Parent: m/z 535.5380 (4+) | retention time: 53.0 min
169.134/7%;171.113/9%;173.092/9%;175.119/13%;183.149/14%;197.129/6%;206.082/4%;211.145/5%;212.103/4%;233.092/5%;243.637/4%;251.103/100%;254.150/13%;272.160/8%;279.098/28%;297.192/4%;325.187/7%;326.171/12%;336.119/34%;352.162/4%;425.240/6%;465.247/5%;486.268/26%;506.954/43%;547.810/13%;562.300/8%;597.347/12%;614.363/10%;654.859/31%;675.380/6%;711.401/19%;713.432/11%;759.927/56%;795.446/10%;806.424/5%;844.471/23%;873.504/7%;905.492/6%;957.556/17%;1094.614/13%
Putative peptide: DYGITAPIDVHLMVKPVDR [secure, 99%]
Mods: none; Elemental formula: C96H155N25O28S; Mass error: +1.6 ppm; Matched intensity: 93%; Bonds covered: 14 of 18; Protein: Ribulose-phosphate 3-epimerase (rpe, A0A6L9JNH3); Location: 58-76
Ion assignments:
* 169.13 = int PV-CO
* 171.11 = int GI
* 173.09 = int TA
* 175.12 = y1
* 183.15 = int PI-CO
* 197.13 = int PV
* 211.15 = int PI
* 243.64 = y4^2
* 251.10 = a2
* 254.15 = int GIT-H2O
* 272.16 = int GIT
* 279.10 = b2
* 326.17 = int PID
* 336.12 = b3
* 352.16 = int DVH
* 425.24 = int PIDV
* 465.25 = int IDVH
* 486.27 = y4
* 506.95 = y13^3
* 547.81 = y9^2
* 562.30 = int PIDVH
* 597.35 = y10^2
* 614.36 = y5
* 654.86 = y11^2
* 675.38 = int PIDVHL
* 711.40 = y12^2
* 713.43 = y6
* 759.93 = y13^2
* 795.45 = y14^2
* 844.47 = y7
* 957.56 = y8
* 1094.61 = y9

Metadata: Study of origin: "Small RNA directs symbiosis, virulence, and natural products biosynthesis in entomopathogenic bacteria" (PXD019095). Origin (species): Photorhabdus laumondii. The protease used was trypsin. Instrument of acquisition: Q Exactive.